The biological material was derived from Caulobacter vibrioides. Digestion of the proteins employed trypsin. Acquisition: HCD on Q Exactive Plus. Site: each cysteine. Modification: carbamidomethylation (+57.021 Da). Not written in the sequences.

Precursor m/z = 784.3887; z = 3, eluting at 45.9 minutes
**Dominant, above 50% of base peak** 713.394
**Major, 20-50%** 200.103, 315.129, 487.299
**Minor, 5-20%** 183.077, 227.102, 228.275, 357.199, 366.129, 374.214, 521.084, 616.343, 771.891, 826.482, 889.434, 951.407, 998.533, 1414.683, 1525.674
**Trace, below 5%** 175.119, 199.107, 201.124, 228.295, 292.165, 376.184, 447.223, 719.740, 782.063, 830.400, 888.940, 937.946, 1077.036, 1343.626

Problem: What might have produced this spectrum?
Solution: AQDLFAYKADETGDIPEIAQR
Confidence: 0.99

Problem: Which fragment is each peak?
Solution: 713.394 = y6 | 315.129 = b3 | 200.103 = b2 | 487.299 = y4 | 357.199 = y6^2 | 374.214 = y3 | 183.077 = b2-17 | 1525.674 = b14 | 1414.683 = y13 | 227.102 = internal PE | 616.343 = y5 | 771.891 = y14^2 | 998.533 = y9 | 826.482 = y7 | 1343.626 = y12 | 199.107 = internal PE-28 | 292.165 = internal YK | 888.940 = y16^2 | 175.119 = y1 | 376.184 = internal DLF | 447.223 = internal DLFA

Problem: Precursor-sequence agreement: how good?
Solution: theoretical_mz=784.3886; error=+0.1 ppm.

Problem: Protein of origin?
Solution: Bacterial ceramide synthase (bcerS, A0A0H3C8X0), residues 175 to 195.